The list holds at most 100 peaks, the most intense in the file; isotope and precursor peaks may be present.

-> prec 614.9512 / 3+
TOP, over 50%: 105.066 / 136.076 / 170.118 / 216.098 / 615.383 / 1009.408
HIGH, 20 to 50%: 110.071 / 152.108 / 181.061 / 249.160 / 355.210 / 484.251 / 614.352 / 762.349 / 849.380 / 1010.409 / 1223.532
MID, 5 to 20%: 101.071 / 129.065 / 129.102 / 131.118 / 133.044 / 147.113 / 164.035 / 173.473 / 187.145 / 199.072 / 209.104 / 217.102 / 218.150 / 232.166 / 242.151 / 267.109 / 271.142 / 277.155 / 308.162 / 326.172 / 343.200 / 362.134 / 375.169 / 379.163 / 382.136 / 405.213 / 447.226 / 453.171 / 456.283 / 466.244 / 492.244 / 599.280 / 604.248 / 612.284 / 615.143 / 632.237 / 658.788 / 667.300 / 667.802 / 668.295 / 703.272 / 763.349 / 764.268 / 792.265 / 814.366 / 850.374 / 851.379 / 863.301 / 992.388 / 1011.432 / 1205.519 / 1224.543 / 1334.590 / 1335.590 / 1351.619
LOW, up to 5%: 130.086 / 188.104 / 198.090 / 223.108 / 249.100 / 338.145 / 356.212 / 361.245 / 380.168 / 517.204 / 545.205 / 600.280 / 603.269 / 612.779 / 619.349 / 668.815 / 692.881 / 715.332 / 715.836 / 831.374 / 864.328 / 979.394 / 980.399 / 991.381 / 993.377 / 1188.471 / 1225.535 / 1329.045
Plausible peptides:
1. SQYLQK(hib)C(cam)SYDEHAK	0.90
Modifications: hydroxyisobutyrylation on K6 and carbamidomethylation on C7
Protein: Albumin (Alb, P07724)
Location: 52-65
Organism: Mus musculus
Matched peaks: 101.071 [Q immonium], 110.071 [H immonium], 129.102 [y1-H2O], 130.086 [y1-NH3], 133.044 [C(cam) immonium], 136.076 [Y immonium], 147.113 [y1], 188.104 [a2], 198.090 [b2-H2O], 199.072 [b2-NH3], 209.104 [internal-HA], 216.098 [b2], 217.102 [b2 iso1], 218.150 [y2], 242.151 [internal-LQ], 249.100 [internal-EH-H2O], 249.160 [internal-YL-CO], 267.109 [internal-EH], 277.155 [internal-YL], 338.145 [internal-EHA], 343.200 [internal-QK(hib)], 355.210 [y3], 356.212 [y3 iso1], 362.134 [b3-NH3], 375.169 [internal-K(hib)C(cam)], 379.163 [b3], 380.168 [b3 iso1], 382.136 [internal-DEH], 405.213 [internal-QYL], 453.171 [internal-DEHA], 456.283 [internal-LQK(hib)], 466.244 [y4-H2O], 484.251 [y4], 492.244 [b4], 545.205 [internal-YDEH], 599.280 [y5], 600.280 [y5 iso1], 603.269 [b5-NH3], 612.284 [y9++], 619.349 [internal-YLQK(hib)], 667.300 [y10-H2O++], 667.802 [y10-NH3++], 762.349 [y6], 763.349 [y6 iso1], 814.366 [y12++], 831.374 [y7-H2O], 849.380 [y7], 991.381 [y8-H2O], 992.388 [y8-NH3], 1009.408 [y8], 1010.409 [y8 iso1], 1205.519 [y9-H2O], 1223.532 [y9], 1224.543 [y9 iso1], 1334.590 [y10-NH3], 1335.590 [y10-NH3 iso1], 1351.619 [y10]

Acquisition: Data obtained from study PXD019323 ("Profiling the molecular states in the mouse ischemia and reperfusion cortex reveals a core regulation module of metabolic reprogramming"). Biological source: Mus musculus. Digested with trypsin. The mass spectrometer used was Q Exactive Plus, with HCD as the fragmentation method.